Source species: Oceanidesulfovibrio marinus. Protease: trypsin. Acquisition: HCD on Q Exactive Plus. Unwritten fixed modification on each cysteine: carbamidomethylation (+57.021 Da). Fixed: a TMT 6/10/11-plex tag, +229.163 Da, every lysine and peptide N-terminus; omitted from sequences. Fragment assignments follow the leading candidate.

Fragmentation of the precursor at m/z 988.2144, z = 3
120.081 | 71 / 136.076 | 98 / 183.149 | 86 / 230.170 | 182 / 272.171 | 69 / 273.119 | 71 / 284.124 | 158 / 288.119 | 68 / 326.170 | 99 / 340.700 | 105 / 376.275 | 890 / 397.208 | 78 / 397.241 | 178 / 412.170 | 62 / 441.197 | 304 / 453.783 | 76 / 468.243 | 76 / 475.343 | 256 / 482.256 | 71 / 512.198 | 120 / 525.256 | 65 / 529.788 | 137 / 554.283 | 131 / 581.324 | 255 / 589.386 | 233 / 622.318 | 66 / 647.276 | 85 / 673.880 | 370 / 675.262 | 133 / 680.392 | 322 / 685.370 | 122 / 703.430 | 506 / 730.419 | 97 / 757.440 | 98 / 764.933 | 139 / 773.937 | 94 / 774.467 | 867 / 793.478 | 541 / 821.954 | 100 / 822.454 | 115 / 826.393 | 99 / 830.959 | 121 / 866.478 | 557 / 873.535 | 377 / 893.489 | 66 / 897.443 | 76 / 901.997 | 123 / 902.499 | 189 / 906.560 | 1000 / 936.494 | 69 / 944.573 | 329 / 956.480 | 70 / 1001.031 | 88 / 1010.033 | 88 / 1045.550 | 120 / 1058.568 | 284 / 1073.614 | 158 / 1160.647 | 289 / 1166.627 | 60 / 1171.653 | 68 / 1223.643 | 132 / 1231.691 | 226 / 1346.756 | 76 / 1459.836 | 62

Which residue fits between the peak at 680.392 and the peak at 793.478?
The distance between the peaks is 113.086, which fits the residue mass of leucine or isoleucine (L/I), 113.084.

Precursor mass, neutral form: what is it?
Neutral mass = 3 × (m/z − 1.00728) = 2961.621 Da.

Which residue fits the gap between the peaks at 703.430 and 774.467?
For a gap of 71.037, the match is alanine (A), with residue mass 71.037.

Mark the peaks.
376.275 is y1; 475.343 is y2; 589.386 is y3; 703.430 is y4; 774.467 is y5; 873.535 is y6; 944.573 is y7; 1073.614 is y8; 1160.647 is y9; 1231.691 is y10; 482.256 is b2; 581.324 is b3; 680.392 is b4; 340.700 is b4²⁺; 793.478 is b5; 397.241 is b5²⁺; 906.560 is b6; 453.783 is b6²⁺; 1346.756 is b10; 673.880 is b10²⁺; 1459.836 is b11; 730.419 is b11²⁺; 773.937 is b12²⁺; 830.959 is b13²⁺; 866.478 is b14²⁺; 901.997 is b15²⁺; 1010.033 is b17²⁺; 1045.550 is b18²⁺; 757.440 is y5-NH3; 764.933 is b12-H2O²⁺; 821.954 is b13-H2O²⁺; 893.489 is b15-NH3²⁺; 1001.031 is b17-H2O²⁺; 273.119 is int SNA; 288.119 is int ASE; 326.170 is int PLD; 441.197 is int PLDD; 554.283 is int PLDDL; 230.170 is intact tag; 822.454 is b13-H2O²⁺+i; 902.499 is b15²⁺+i

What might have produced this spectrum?
N(deam)HVVILPLDDLSNAASEAVANNVK
Est. probability: 98%

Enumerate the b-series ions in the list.
b2, b3, b4, b5, b6, b10, b11, b12, b13, b14, b15, b17 and b18.

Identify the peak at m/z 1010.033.
m/z 1010.033 is labelled b17²⁺, which refers to the first 17 residues (NHVVILPLDDLSNAASE), charge 2+.

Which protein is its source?
D-galactarate dehydratase (DQK91_14340, A0A6P1ZDD1), residues 19 to 42.